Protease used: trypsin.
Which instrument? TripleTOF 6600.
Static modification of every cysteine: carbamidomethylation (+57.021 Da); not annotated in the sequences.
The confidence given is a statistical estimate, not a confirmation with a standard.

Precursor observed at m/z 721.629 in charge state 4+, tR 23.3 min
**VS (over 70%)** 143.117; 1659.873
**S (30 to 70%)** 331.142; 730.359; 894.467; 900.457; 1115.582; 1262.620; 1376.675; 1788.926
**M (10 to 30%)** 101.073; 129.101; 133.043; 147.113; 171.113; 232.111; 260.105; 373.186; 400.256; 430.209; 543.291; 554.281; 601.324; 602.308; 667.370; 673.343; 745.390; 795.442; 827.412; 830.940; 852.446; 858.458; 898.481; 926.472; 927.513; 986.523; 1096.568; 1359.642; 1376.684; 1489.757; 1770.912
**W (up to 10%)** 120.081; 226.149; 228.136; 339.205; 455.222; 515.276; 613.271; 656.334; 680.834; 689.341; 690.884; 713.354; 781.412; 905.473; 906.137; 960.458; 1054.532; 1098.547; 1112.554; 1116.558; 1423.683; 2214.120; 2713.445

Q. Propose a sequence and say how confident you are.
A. AVCVLKGDGPVQGIINFEQKESNGPVK, probability 99%

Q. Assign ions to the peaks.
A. 120.081 immonium F, 129.101 y(1)-H2O, 133.043 immonium C(cam), 143.117 a(2), 147.113 y(1), 171.113 b(2), 232.111 int VC-CO, 260.105 int VC, 331.142 b(3), 373.186 int CVL, 400.256 y(4), 430.209 b(4), 543.291 b(5), 601.324 y(6), 713.354 y(7)-NH3, 730.359 y(7), 745.390 y(13)++, 858.458 y(8), 894.467 y(16)++, 900.457 b(9), 986.523 y(9), 1096.568 b(11), 1098.547 y(10)-NH3, 1115.582 y(10), 1262.620 y(11), 1359.642 y(12)-NH3, 1376.684 y(12), 1489.757 y(13), 1659.873 y(15), 1770.912 y(16)-NH3, 2713.445 y(25)